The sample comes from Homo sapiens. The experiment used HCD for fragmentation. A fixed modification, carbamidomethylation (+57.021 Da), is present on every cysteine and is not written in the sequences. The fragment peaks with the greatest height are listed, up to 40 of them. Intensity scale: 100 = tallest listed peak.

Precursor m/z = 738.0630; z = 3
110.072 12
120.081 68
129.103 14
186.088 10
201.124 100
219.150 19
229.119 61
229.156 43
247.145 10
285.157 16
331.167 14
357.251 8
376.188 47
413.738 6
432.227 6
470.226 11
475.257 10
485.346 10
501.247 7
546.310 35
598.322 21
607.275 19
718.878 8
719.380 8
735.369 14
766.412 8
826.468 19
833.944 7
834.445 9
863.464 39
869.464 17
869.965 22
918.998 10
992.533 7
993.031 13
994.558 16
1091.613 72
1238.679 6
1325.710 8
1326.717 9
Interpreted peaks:
ion	m/z
y2	229.156
y3	357.251
y4	485.346
y7	826.468
y7^2	413.738
y9	994.558
y10	1091.613
y10^2	546.310
y11	1238.679
y12	1325.710
y15^2	833.944
y16^2	869.464
y17^2	918.998
y18^2	992.533
b2	229.119
b3	376.188
b4	475.257
y13-NH3^2	718.878
a2	201.124
int(AN)	186.088
int(FV-CO)	219.150
int(FV)	247.145
int(VAN)	285.157
int(FVAN)	432.227
int(PEDK)	470.226
int(PEDKK)	598.322
int(PPAPED)	607.275
immonium F	120.081
y13-NH3^2 iso1	719.380
y15^2 iso1	834.445
y16^2 iso1	869.965
y18^2 iso1	993.031
y12 iso1	1326.717
Match: DLFVANVQSFPPAPEDKKPL (0.99)
Mods: none
Chemical formula: C103H158N24O30
Monoisotopic mass: 2211.1576 Da
Error: +4.3 ppm
Bonds covered: 12 of 19
Protein: Beta-arrestin-1 (ARRB1, P49407)
Protein positions: 78-97
Neutral mass: 2211.167 Da
Stretches of unproven order: D1-L2, N6-Q8, P12-A13, P14-D16, P19-L20